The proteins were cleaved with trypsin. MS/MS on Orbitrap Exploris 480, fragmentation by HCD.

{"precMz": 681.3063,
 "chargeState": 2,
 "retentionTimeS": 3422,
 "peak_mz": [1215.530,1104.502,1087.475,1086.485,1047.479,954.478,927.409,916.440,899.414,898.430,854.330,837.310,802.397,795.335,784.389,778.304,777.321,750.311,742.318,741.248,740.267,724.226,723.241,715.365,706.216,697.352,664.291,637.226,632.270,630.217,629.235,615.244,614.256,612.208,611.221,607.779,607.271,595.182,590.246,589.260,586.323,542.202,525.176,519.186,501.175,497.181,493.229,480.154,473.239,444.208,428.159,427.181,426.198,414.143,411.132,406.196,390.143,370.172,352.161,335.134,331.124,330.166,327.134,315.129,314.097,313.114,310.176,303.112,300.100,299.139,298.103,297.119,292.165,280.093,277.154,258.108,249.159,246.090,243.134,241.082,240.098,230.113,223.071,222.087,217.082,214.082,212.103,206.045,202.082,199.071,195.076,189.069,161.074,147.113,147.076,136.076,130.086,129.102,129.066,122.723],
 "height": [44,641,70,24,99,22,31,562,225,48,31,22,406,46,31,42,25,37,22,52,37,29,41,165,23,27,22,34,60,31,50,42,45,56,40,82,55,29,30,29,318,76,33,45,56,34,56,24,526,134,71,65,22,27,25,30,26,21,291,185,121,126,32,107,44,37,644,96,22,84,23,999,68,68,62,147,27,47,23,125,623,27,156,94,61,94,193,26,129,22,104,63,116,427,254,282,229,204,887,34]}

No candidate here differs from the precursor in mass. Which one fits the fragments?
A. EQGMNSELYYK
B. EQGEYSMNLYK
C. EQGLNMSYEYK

A: EQGMNSELYYK.

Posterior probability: 99%
What each peak is: b3-H2O = 297.12; y2 = 310.18; y9 = 1104.50; b2-H2O = 240.10; y7 = 916.44; y3 = 473.24; y1 = 147.11; y6 = 802.40; y4 = 586.32; Y immonium = 136.08; y1-NH3 = 130.09; y7-NH3 = 899.41; y1-H2O = 129.10; y5 = 715.37; b2 = 258.11; internal-NSEL = 444.21; internal-NS = 202.08; internal-SEL = 330.17; b2-NH3 = 241.08; internal-NSE = 331.12; internal-GM-CO = 161.07; b3 = 315.13; y8 = 1047.48; internal-GMN = 303.11; internal-YY-CO = 299.14; y10-H2O^2 = 607.78; b5-H2O = 542.20; b4-H2O = 428.16; y9-NH3 = 1087.48; y2-H2O = 292.17; internal-GM = 189.07; internal-LY = 277.15; internal-SE = 217.08; internal-SELY = 493.23; b6-H2O = 629.24; y7-H2O = 898.43; internal-MN = 246.09; y10-NH3 = 1215.53; internal-NSE-H2O = 313.11; internal-YY = 327.13; y6-H2O = 784.39; b6-NH3 = 630.22; internal-ELY = 406.20; internal-LY-CO = 249.16; a2 = 230.11; y5-H2O = 697.35; internal-GMNS = 390.14; y9-H2O = 1086.49; internal-EL = 243.13; b3-NH3 = 298.10; internal-SE-H2O = 199.07